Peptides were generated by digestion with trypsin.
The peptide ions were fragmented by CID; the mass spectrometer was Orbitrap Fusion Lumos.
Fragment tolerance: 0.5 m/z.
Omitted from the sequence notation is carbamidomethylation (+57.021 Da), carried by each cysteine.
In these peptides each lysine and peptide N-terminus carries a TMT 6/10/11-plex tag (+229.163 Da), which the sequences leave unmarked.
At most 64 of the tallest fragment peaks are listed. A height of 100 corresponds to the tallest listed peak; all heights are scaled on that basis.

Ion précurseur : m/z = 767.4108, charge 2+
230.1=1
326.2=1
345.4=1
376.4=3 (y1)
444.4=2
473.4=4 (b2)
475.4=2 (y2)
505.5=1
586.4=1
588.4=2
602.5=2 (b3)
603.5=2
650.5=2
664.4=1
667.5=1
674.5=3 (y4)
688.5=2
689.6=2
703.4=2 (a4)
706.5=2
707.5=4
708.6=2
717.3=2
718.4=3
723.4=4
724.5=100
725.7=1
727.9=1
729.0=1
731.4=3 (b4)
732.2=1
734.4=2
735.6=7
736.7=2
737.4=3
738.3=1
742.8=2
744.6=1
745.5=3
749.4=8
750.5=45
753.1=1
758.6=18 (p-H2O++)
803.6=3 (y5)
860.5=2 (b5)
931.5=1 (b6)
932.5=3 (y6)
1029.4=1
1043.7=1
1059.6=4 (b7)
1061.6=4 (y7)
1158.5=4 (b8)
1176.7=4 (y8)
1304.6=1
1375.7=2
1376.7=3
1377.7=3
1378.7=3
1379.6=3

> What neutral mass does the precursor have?
Neutral mass: 1532.807 Da; formula: (m/z − 1.00728) × 2.

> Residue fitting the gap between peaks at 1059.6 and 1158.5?
The spacing comes out at 98.9. That corresponds to valine (V), residue mass 99.1.

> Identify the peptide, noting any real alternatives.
{"QDEEEAQVK": "very strong, 99%"}

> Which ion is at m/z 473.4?
At m/z 473.4: b2, corresponding to the first 2 residues (QD), charge 1+.